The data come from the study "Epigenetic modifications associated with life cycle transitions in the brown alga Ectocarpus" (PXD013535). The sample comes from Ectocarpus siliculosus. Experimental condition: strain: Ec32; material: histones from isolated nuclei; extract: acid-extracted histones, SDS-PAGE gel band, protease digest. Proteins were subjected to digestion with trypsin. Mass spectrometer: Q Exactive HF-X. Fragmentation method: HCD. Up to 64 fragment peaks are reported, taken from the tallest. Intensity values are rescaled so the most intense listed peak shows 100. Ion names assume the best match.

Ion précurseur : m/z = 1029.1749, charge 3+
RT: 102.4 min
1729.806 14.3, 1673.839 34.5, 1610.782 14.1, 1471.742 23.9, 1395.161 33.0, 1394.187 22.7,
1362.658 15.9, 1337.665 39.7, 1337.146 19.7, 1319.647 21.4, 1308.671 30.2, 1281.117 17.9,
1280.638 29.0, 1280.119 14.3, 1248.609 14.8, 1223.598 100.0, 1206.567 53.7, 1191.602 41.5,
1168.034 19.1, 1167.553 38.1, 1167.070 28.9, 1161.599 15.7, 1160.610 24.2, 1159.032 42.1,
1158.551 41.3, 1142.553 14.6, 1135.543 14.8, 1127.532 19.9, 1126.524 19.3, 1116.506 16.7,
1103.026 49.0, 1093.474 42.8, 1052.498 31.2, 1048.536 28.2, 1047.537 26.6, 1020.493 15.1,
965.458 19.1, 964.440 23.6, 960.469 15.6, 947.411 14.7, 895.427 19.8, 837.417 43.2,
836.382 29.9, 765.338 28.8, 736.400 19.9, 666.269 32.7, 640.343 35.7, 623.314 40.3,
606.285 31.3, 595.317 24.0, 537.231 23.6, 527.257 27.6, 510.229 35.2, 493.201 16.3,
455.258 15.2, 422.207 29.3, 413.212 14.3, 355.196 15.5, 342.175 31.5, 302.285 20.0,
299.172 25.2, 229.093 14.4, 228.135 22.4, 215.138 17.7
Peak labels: 228.135 -> int NL; 229.093 -> int NN; 299.172 -> b_3; 342.175 -> int NLN; 355.196 -> int PEK; 413.212 -> b_4; 422.207 -> y_3; 455.258 -> int LNNI; 510.229 -> b_5-NH3; 527.257 -> b_5; 537.231 -> y_4; 623.314 -> b_6-NH3; 640.343 -> b_6; 666.269 -> y_5; 736.400 -> b_7-NH3; 765.338 -> y_6; 836.382 -> y_7; 837.417 -> y_14 2+; 947.411 -> y_8-NH3; 964.440 -> y_8; 1020.493 -> y_17-CH4SO 2+; 1052.498 -> y_17 2+; 1093.474 -> y_9; 1103.026 -> y_18 2+; 1158.551 -> y_19-NH3 2+; 1167.070 -> y_19 2+; 1206.567 -> y_10; 1223.598 -> y_20 2+; 1280.119 -> y_21 2+; 1280.638 -> b_11-NH3; 1319.647 -> y_11; 1337.146 -> y_22 2+; 1394.187 -> y_23 2+; 1673.839 -> y_14
Possible peptides:
  ANLNNILQTWEDPEKILEQAVEDM[Oxidation]QK: 99%
PTMs: oxidation on M24
Chemical formula: C133H213N35O47S
Matched intensity: 60%
Protein match: Probable membrane-associated 30 kDa protein, chloroplast (Esi_0211_0017, D7FR71)
Position in protein: 143-168
Taxon: Ectocarpus siliculosus